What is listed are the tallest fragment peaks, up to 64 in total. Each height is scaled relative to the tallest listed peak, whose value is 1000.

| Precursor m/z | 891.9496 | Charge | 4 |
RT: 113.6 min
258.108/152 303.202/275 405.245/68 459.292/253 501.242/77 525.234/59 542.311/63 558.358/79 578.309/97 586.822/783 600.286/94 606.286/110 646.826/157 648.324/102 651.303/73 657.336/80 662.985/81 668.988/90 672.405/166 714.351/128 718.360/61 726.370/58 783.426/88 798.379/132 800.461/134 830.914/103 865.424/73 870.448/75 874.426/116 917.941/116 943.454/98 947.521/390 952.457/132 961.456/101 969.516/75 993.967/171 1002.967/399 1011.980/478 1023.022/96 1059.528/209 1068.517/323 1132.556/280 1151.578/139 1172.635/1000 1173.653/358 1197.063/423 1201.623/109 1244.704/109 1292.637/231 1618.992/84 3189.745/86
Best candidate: YKLHDFSKLC[Carbamidomethyl]PPSSSSSTLQEPQFQNVGVVGK
Est. probability: 99%
Modified residues: carbamidomethylation on C10; Monoisotopic mass: 3563.7719 Da; Intensity explained: 77%; Bond coverage: 18 of 31; From protein: Uncharacterized protein (C3747_31g204, A0A2V2X3S7); Protein's organism: Trypanosoma cruzi; Neutral mass: 3563.769 Da
Fragment annotation:
y(11)	1172.635
y(11)^2+	586.822
b(18)^2+	1011.980
b(21)^2+	1197.063
b(18)-18^2+	1002.967
y(9)	947.521
b(19)^2+	1068.517
b(20)^2+	1132.556
y(3)	303.202
y(5)	459.292
b(10)	1292.637
b(19)-18^2+	1059.528
y(7)	672.405
b(10)^2+	646.826
internal QE	258.108
y(8)	800.461
b(21)^3+	798.379
b(17)-18^2+	952.457
internal PQFQNV	714.351
b(16)^2+	917.941
b(15)^2+	874.426
b(14)^2+	830.914
b(17)^2+	961.456
y(11)-17^2+	578.309
y(8)-17	783.426
b(5)	657.336
y(6)	558.358
internal PQFQ	501.242
b(15)-18^2+	865.424
b(3)	405.245
b(4)	542.311

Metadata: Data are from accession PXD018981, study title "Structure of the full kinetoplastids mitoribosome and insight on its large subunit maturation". The study covers Leishmania tarentolae and Trypanosoma cruzi cruzi. Protein digestion was performed with trypsin. Analysis was carried out on Q Exactive.